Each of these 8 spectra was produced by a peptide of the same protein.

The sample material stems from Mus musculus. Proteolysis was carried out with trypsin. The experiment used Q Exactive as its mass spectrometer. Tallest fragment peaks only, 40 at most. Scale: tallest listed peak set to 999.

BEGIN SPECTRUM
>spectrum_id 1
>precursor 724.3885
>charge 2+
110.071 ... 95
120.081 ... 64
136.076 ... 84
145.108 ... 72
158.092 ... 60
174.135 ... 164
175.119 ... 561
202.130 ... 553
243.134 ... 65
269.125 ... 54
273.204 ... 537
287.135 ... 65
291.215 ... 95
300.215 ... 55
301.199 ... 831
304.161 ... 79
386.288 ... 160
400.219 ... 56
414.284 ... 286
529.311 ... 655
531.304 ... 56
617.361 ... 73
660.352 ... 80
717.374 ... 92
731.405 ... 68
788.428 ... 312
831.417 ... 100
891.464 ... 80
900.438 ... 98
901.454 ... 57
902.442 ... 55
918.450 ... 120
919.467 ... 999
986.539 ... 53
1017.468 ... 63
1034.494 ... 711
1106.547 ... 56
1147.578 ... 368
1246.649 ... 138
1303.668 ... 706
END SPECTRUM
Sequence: (+144.10)-GVIDMGNSLIER
Chance of being right: 99%
Fragment assignments: intact tag at 145.11, y1-NH3 at 158.09, a1 at 174.14, y1 at 175.12, b1 at 202.13, int IE at 243.13, a2 at 273.20, y2-NH3 at 287.14, b2 at 301.20, y2 at 304.16, a3 at 386.29, y3-NH3 at 400.22, b3 at 414.28, b4 at 529.31, y5 at 617.36, b5 at 660.35, b6 at 717.37, y6 at 731.41, y7 at 788.43, b7 at 831.42, b8-H2O at 900.44, y8-H2O at 901.45, y8-NH3 at 902.44, b8 at 918.45, y8 at 919.47, y9-NH3 at 1017.47, y9 at 1034.49, y10 at 1147.58, y11 at 1246.65

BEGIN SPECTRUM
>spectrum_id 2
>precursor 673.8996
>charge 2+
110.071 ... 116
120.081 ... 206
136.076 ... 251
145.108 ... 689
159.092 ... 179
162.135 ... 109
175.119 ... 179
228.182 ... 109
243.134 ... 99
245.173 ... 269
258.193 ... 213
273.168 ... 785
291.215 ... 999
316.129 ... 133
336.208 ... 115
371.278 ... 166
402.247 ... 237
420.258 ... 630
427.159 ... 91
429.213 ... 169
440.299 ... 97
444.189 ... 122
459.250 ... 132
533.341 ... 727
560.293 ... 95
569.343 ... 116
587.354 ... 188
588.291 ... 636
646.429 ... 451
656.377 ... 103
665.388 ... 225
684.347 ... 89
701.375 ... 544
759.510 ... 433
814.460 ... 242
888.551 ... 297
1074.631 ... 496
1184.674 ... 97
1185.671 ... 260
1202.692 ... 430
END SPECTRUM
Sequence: (+144.10)-QWELLLEK(+144.10)
Chance of being right: 99%
Fragment assignments: intact tag at 145.11, imm W at 159.09, int EL at 243.13, a1 at 245.17, b1 at 273.17, y1 at 291.22, int WE at 316.13, y2-H2O at 402.25, y2 at 420.26, int WEL at 429.21, b2 at 459.25, y3 at 533.34, a3 at 560.29, b3 at 588.29, y4 at 646.43, precursor-NH3++ at 665.39, b4-NH3 at 684.35, b4 at 701.38, y5 at 759.51, b5 at 814.46, y6 at 888.55, y7 at 1074.63

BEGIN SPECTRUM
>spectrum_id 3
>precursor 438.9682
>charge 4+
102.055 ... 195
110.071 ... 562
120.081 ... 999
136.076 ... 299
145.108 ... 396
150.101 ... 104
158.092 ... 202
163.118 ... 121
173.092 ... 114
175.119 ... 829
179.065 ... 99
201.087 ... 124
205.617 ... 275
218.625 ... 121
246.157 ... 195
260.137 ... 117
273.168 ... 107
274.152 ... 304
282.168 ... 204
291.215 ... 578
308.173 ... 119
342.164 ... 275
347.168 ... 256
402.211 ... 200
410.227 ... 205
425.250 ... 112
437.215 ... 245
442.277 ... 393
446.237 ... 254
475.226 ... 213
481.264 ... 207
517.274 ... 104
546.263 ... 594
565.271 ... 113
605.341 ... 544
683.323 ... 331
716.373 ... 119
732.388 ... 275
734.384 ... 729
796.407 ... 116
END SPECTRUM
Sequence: (+144.10)-HQAFEAELHANADR
Chance of being right: 99%
Fragment assignments: imm E at 102.06, imm H at 110.07, imm F at 120.08, intact tag at 145.11, y1-NH3 at 158.09, int EA-CO at 173.09, y1 at 175.12, int EA at 201.09, b2++ at 205.62, b1 at 282.17, y6++ at 342.16, b2 at 410.23, y4 at 475.23, b3 at 481.26, y5 at 546.26, y6 at 683.32, y7 at 796.41

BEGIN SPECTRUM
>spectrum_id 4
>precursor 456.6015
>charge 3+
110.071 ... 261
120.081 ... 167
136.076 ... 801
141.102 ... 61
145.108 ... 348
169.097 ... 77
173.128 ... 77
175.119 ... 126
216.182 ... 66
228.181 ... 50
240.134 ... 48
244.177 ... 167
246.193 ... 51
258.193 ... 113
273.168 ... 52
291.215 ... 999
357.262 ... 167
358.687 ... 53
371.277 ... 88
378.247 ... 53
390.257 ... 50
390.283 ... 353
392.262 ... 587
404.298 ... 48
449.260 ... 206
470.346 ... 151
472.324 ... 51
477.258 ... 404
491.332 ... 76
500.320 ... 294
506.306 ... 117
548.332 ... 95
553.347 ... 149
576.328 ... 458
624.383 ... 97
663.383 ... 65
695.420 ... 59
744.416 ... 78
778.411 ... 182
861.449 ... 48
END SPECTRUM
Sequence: (+144.10)-QGFVPAAYVK(+144.10)
Chance of being right: 99%
Fragment assignments: imm F at 120.08, imm Y at 136.08, int PA-CO at 141.10, intact tag at 145.11, int PA at 169.10, int PAA at 240.13, b1 at 273.17, y1 at 291.22, y2 at 390.28, a3 at 449.26, b3 at 477.26, a4 at 548.33, y3 at 553.35, b4 at 576.33, y4 at 624.38, y5 at 695.42, b6 at 744.42

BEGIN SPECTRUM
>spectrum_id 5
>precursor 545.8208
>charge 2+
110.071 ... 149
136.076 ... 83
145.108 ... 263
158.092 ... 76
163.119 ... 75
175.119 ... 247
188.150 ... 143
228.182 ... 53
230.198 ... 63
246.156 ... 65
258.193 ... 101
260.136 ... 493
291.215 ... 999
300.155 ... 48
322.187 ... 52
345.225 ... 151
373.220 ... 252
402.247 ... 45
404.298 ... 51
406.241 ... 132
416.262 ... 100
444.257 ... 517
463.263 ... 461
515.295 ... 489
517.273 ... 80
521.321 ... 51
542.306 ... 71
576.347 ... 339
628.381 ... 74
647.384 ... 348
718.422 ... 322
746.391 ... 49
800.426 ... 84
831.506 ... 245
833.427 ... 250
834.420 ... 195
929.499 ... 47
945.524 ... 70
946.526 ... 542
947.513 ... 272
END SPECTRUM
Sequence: (+144.10)-DLAALGDK(+144.10)
Chance of being right: 99%
Fragment assignments: intact tag at 145.11, b1 at 260.14, y1 at 291.22, a2 at 345.23, b2 at 373.22, y2 at 406.24, b3 at 444.26, y3 at 463.26, b4 at 515.30, y4 at 576.35, b5 at 628.38, y5 at 647.38, y6 at 718.42, b7 at 800.43, y7 at 831.51

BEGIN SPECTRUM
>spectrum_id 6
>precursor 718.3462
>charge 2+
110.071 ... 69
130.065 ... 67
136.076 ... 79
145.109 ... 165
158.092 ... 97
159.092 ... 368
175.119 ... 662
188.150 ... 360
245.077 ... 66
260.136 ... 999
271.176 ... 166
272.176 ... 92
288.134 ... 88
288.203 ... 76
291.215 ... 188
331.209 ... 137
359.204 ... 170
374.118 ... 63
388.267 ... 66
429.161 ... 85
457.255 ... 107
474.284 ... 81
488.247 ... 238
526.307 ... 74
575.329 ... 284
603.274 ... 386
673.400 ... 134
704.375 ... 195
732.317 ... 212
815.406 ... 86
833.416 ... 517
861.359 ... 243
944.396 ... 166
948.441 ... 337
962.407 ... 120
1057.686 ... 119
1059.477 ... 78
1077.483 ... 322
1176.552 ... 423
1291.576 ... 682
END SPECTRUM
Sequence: (+144.10)-DVEDEETWIR
Chance of being right: 99%
Fragment assignments: intact tag at 145.11, y1-NH3 at 158.09, imm W at 159.09, y1 at 175.12, int ED at 245.08, b1 at 260.14, y2-NH3 at 271.18, int TW at 288.13, y2 at 288.20, a2 at 331.21, b2 at 359.20, int EDE at 374.12, y3-NH3 at 457.26, y3 at 474.28, b3 at 488.25, y4 at 575.33, b4 at 603.27, y5 at 704.38, b5 at 732.32, y6-H2O at 815.41, y6 at 833.42, b6 at 861.36, b7-H2O at 944.40, y7 at 948.44, b7 at 962.41, y8-H2O at 1059.48, y8 at 1077.48, y9 at 1176.55

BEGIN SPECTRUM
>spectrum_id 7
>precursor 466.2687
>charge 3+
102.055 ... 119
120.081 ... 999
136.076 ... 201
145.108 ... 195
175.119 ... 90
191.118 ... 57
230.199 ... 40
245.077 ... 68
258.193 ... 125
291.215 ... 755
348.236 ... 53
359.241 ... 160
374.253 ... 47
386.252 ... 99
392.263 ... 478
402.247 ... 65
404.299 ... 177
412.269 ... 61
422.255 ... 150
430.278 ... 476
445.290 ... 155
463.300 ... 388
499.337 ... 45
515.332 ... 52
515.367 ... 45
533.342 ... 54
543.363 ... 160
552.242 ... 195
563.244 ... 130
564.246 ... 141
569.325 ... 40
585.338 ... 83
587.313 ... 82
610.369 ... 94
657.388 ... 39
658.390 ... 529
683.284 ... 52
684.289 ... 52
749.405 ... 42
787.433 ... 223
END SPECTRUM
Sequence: (+144.10)-ITALDEFATK(+144.10)
Chance of being right: 99%
Fragment assignments: imm E at 102.06, imm F at 120.08, intact tag at 145.11, a1 at 230.20, int DE at 245.08, b1 at 258.19, y1 at 291.22, b2 at 359.24, y2-H2O at 374.25, y2 at 392.26, b3-H2O at 412.27, b3 at 430.28, y3-H2O at 445.29, y3 at 463.30, a4 at 515.37, b4 at 543.36, y4 at 610.37, b5 at 658.39, b6 at 787.43

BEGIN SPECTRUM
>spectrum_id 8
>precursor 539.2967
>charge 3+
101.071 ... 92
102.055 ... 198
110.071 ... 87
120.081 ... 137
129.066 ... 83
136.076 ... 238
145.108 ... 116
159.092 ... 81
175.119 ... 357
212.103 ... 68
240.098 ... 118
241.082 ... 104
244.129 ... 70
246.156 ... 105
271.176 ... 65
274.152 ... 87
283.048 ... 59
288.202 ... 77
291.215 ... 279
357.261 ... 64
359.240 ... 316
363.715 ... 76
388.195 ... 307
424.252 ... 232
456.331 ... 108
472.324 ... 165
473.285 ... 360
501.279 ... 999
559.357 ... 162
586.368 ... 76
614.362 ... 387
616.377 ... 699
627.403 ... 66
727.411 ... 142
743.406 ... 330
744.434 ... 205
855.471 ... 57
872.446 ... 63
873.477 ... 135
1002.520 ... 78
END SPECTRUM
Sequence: (+144.10)-ENLLEEQGSIALR
Chance of being right: 99%
Fragment assignments: imm Q at 101.07, imm E at 102.06, intact tag at 145.11, y1 at 175.12, a1 at 246.16, y2-NH3 at 271.18, b1 at 274.15, y2 at 288.20, y3 at 359.24, y7-H2O++ at 363.72, b2 at 388.20, y4 at 472.32, a3 at 473.29, b3 at 501.28, y5 at 559.36, a4 at 586.37, b4 at 614.36, y6 at 616.38, y7-NH3 at 727.41, b5 at 743.41, y7 at 744.43, y8-H2O at 855.47, b6 at 872.45, y8 at 873.48, y9 at 1002.52

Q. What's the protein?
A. Spectrin alpha chain, non-erythrocytic 1 (Sptan1, P16546).